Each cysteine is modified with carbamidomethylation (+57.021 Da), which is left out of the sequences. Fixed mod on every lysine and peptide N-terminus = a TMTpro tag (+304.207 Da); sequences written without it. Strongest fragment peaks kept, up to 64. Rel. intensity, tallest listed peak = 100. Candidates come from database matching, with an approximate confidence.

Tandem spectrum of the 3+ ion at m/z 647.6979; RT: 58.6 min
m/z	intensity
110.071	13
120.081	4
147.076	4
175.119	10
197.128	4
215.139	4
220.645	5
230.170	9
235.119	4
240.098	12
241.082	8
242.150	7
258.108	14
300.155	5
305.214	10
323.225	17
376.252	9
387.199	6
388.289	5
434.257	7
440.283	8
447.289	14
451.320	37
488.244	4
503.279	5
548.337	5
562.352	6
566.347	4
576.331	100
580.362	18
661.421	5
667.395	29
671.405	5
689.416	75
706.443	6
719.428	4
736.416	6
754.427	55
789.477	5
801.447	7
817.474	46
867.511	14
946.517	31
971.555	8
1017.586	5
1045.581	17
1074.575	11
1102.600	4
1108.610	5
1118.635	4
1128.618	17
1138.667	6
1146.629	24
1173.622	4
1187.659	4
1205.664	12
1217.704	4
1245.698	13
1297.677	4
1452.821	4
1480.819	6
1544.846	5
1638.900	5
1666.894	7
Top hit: AAELQEQLSSEK (confidence 99%)
PTMs: only the fixed ones
Chemical formula: C71[13C]14H143N17[15N]4O29
Share of listed intensity explained: 65%
Neutral mass: 1940.072 Da
Stretches of unproven order: none
What each peak is: {"int(QE-H2O)": 240.098, "int(LQ)": 242.150, "int(QE)": 258.108, "cleaved tag": 305.214, "b1": 376.252, "y5^2": 434.257, "b2": 447.289, "y1": 451.320, "a3": 548.337, "y2-H2O": 562.352, "b3": 576.331, "y2": 580.362, "a4": 661.421, "y3": 667.395, "b4-H2O": 671.405, "b4": 689.416, "y4-H2O": 736.416, "y4": 754.427, "a5": 789.477, "b5": 817.474, "y5": 867.511, "b6": 946.517, "b7": 1074.575, "b8": 1187.659}

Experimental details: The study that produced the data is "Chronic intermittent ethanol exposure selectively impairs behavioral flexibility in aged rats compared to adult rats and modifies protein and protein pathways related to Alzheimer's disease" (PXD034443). Source species: Rattus norvegicus. Experimental condition: material: hippocampus; time: young adult (8 weeks old at start); tmt mix: ethanol gavage and water gavage rats; fraction: 19. The digestion used trypsin. What were the spectra measured on? Q Exactive HF.